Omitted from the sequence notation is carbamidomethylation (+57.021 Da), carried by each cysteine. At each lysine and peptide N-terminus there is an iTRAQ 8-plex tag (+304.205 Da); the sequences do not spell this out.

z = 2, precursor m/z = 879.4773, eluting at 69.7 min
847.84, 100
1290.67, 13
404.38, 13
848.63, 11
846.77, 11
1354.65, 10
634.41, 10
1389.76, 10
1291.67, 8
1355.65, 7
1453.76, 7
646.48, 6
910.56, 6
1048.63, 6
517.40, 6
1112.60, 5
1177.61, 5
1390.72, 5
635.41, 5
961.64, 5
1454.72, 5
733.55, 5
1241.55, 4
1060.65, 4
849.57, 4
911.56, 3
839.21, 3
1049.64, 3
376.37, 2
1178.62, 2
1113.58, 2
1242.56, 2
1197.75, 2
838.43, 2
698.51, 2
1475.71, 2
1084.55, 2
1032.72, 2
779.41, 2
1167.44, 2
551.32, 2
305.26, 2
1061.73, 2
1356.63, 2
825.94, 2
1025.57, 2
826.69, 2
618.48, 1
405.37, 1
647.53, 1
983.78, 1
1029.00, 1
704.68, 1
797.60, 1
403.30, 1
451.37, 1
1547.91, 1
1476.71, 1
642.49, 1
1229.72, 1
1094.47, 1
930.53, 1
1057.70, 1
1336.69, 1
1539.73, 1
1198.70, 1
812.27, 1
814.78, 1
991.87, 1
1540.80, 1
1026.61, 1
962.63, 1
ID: VLESDLVM[Oxidation]NVYR (90%)
Modified residues: oxidation on M8; Theoretical neutral mass: 1756.9336 Da; Explained intensity: 25%; Measured neutral mass: 1756.940 Da; Order not fixed by the main ion series: M8-R12
Fragment assignments:
a1: 376.37
b1: 404.38
b1 isotope: 405.37
b2: 517.40
b3: 646.48
b3 isotope: 647.53
b4: 733.55
y7: 910.56
y7 isotope: 911.56
b6: 961.64
b6 isotope: 962.63
b7: 1060.65
b7 isotope: 1061.73
y9: 1112.60
y9 isotope: 1113.58
y10: 1241.55
y10 isotope: 1242.56
y11: 1354.65
y11 isotope: 1355.65

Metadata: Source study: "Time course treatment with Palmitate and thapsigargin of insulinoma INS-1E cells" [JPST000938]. The material is from Rattus rattus. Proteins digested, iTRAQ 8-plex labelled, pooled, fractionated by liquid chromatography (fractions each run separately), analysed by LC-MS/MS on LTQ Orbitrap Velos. Sample details: material: INS-1E insulinoma cells; strain: INS-1E. Protease for the digest: trypsin. Mass spectrometer: LTQ Orbitrap Velos. Fragmentation method: CID. The fragment scans are low resolution (about ±0.5 m/z).